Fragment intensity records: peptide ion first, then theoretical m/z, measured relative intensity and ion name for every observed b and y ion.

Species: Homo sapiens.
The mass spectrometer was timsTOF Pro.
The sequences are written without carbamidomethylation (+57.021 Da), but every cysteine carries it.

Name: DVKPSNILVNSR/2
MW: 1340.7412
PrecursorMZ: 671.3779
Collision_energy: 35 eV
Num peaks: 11
440.250 66 b4
475.262 43 y4
588.346 84 y5
641.325 65 b6
701.430 64 y6
754.409 6 b7
815.473 26 y7
867.493 31 b8
902.505 22 y8
999.558 100 y9
1127.653 45 y10

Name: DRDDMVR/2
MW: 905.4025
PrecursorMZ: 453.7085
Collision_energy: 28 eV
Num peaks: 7
387.162 100 b3
405.228 99 y3
502.189 71 b4
520.255 83 y4
633.230 90 b5
635.282 64 y5
732.298 32 b6

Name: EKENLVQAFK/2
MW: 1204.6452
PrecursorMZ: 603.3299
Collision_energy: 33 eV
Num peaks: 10
294.181 75 y2
365.218 58 y3
387.187 47 b3
493.277 100 y4
592.345 84 y5
705.429 60 y6
819.472 74 y7
841.441 42 b7
912.479 49 b8
948.515 50 y8

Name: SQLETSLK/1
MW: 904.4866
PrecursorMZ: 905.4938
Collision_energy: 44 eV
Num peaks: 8
260.197 91 y2
448.277 70 y4
458.225 100 b4
559.272 51 b5
577.319 35 y5
646.304 47 b6
690.403 55 y6
759.388 58 b7

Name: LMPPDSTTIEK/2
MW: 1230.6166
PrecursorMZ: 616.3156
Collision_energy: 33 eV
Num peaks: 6
490.287 57 y4
591.335 100 y5
793.394 63 y7
843.392 42 b8
890.447 98 y8
987.499 76 y9

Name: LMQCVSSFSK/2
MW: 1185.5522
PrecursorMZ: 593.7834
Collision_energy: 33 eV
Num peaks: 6
468.245 69 y4
533.221 63 b4
555.277 69 y5
654.346 64 y6
814.376 53 y7
942.435 100 y8

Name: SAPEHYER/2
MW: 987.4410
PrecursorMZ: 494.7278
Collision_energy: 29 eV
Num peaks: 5
467.225 63 y3
604.284 100 y4
733.326 43 y5
814.337 57 b7
830.379 72 y6

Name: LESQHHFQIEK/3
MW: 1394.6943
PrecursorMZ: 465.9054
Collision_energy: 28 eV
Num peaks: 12
389.239 68 y3
401.216 50 y6^2+
469.746 73 y7^2+
517.298 59 y4
577.291 100 y9^2+
641.812 97 y10^2+
664.366 65 y5
732.342 76 b6
801.425 50 y6
879.411 47 b7
938.484 33 y7
1007.469 45 b8

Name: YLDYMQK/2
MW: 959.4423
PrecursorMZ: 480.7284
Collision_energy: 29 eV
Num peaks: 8
275.171 28 y2
392.182 43 b3
406.212 46 y3
555.245 26 b4
569.275 24 y4
684.302 100 y5
686.285 24 b5
797.386 39 y6

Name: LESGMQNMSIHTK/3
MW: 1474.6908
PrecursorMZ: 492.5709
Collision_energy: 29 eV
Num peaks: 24
243.134 26 b2
248.160 13 y2
293.171 13 y5^2+
330.166 15 b3
358.692 21 y6^2+
385.219 56 y3
387.187 13 b4
498.303 39 y4
518.228 7 b5
545.263 10 y9^2+
573.773 29 y10^2+
585.336 82 y5
617.289 30 y11^2+
646.286 16 b6
665.300 14 b12^2+
681.811 16 y12^2+
716.376 37 y6
760.329 9 b7
830.419 100 y7
891.370 12 b8
958.477 29 y8
978.402 8 b9
1089.518 9 y9
1146.539 12 y10

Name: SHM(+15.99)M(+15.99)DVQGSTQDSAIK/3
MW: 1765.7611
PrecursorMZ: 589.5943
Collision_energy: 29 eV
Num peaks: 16
225.098 43 b2
317.602 100 b5^2+
372.134 43 b3
418.266 43 y4
517.759 60 y10^2+
519.169 52 b4
533.293 72 y5
634.196 41 b5
661.352 60 y6
733.264 49 b6
762.399 42 y7
849.431 33 y8
861.323 51 b7
906.453 37 y9
918.344 39 b8
1005.376 53 b9